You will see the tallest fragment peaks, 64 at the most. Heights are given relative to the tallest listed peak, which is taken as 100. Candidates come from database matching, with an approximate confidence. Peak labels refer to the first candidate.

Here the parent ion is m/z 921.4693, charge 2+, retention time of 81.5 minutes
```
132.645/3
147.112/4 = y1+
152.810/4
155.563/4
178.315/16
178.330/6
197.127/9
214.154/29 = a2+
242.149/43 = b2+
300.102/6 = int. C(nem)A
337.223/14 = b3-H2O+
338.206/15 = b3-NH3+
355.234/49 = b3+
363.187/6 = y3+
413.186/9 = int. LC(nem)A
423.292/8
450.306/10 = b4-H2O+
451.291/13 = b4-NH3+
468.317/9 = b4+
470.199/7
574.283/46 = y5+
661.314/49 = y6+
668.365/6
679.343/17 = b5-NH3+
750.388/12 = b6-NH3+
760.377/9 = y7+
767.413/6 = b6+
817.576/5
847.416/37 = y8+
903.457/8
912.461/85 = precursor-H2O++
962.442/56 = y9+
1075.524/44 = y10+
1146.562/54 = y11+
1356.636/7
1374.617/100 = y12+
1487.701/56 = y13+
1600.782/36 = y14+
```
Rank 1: QLLLC(nem)AIDSVSPNSEK [0.99]
PTMs: N-ethylmaleimide on C5; Calculated mass: 1840.9241 Da; Mass error: -0.0 ppm; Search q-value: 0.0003; Observed mass: 1840.924 Da

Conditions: Species in the dataset: Yarrowia lipolytica and Rhodotorula toruloides. Experimental condition: strain: IFO0880; material: cells; method: label-free data-dependent acquisition, Orbitrap Fusion Lumos. Peptides were generated by digestion with trypsin. Frag. method: HCD.